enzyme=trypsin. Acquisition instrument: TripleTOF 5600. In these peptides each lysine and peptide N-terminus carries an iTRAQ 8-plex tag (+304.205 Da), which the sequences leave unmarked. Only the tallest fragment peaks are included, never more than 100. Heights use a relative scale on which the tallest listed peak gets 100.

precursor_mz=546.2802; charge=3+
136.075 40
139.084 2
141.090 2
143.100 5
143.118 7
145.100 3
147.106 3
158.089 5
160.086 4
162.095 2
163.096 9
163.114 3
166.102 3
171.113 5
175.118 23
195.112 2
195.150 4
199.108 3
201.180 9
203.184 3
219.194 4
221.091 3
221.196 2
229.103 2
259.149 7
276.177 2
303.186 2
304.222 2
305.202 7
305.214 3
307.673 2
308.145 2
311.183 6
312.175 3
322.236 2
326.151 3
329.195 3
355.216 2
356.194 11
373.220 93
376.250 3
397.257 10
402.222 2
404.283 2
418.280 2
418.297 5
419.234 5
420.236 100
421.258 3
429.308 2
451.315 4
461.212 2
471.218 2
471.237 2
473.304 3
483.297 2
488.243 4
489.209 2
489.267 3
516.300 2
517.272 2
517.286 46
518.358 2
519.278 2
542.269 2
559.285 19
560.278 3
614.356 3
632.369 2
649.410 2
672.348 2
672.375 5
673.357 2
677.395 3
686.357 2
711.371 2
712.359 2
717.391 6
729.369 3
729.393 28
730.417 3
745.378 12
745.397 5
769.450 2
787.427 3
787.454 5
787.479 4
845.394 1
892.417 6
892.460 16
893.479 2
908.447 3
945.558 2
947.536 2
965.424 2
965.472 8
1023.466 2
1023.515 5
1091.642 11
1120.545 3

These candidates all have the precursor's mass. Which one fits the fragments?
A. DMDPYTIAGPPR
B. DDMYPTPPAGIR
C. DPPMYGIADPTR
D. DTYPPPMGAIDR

(C)
Matching the b and y ions to the spectrum gives 2 for A, 2 for B, 14 for C and 2 for D.

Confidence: very high, 99%
Explained peaks: 136.08 immonium Y, 143.12 int GI-CO, 158.09 y1-NH3, 171.11 int GI, 175.12 y1, 195.11 int PP, 199.11 int PT, 221.09 int YG, 305.21 whole tag, 326.15 int PPM, 355.22 y3-H2O, 356.19 y3-NH3, 373.22 y3, 420.24 b1, 471.22 y4-NH3, 488.24 y4, 517.29 b2, 559.29 y5, 614.36 b3, 672.38 y6, 711.37 y7-H2O, 712.36 y7-NH3, 717.39 a4, 729.39 y7, 745.38 b4, 892.46 y8, 908.45 b5, 965.47 b6, 1120.55 y10